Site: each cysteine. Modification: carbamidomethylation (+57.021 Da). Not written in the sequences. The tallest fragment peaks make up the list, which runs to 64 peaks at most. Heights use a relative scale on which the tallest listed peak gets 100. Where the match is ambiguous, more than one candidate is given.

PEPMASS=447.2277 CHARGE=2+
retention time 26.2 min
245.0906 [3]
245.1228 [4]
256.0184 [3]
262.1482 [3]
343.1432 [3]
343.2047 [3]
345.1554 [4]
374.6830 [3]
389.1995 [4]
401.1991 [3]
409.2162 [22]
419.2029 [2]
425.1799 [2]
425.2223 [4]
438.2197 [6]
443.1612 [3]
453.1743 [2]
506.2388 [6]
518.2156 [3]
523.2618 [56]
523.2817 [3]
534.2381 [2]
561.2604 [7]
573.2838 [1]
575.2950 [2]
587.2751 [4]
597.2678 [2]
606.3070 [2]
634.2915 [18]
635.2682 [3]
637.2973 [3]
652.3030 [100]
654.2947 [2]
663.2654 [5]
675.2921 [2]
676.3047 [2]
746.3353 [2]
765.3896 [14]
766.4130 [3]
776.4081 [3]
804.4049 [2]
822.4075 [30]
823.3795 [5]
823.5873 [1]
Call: AGLENFSR 0.99
Monoisotopic mass: 892.4403 Da | Precursor mass error: +0.6 ppm | Share of listed intensity explained: 75% | Bond coverage: 6 of 7 | Measured neutral mass: 892.441 Da
What each peak is: 245.1228 [y2-17], 262.1482 [y2], 374.6830 [y6-17^2+], 409.2162 [y3], 438.2197 [precursor-18^2+], 506.2388 [y4-17], 523.2618 [y4], 634.2915 [y5-18], 635.2682 [y5-17], 652.3030 [y5], 765.3896 [y6], 804.4049 [y7-18], 822.4075 [y7]

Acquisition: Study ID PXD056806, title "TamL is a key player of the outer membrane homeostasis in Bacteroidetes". The origin of the sample is Flavobacterium johnsoniae. Experimental condition: medium: CYE medium. Proteins were subjected to digestion with trypsin. Analysis was carried out on timsTOF Pro.